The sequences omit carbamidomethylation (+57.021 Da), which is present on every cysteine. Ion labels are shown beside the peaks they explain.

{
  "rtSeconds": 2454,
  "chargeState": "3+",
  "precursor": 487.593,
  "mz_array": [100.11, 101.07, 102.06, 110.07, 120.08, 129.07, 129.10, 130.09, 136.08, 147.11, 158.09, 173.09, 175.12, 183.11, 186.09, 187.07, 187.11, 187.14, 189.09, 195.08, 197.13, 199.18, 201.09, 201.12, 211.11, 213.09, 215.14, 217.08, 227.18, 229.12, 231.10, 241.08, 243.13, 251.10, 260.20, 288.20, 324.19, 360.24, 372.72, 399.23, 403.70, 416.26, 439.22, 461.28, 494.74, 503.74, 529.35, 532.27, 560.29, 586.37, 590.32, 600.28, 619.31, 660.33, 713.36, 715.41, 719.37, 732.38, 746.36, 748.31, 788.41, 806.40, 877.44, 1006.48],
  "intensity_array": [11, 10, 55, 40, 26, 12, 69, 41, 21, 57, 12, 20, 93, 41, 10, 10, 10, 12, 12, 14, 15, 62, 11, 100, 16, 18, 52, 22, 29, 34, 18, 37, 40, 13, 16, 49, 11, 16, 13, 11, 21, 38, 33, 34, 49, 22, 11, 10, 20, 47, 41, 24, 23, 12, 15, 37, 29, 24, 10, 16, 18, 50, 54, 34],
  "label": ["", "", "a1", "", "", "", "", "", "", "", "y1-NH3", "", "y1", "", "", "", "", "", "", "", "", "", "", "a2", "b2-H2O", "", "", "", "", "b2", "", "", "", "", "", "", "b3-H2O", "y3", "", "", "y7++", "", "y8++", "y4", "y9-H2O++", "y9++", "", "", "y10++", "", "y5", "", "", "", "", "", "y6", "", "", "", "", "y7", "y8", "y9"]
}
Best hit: EVLLEASEETGKR, confident
Explained intensity: 39%
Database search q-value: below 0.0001
From protein: Unconventional prefoldin RPB5 interactor 1 (URI1, O94763)
Position in protein: 510-522
Species: Homo sapiens

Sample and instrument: Origin (species): Homo sapiens. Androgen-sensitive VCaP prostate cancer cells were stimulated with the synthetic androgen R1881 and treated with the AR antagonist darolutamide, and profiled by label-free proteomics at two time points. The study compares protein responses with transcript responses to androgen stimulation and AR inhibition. Peptides were generated by digestion with trypsin. Fragmentation: HCD; instrument: Q Exactive Plus.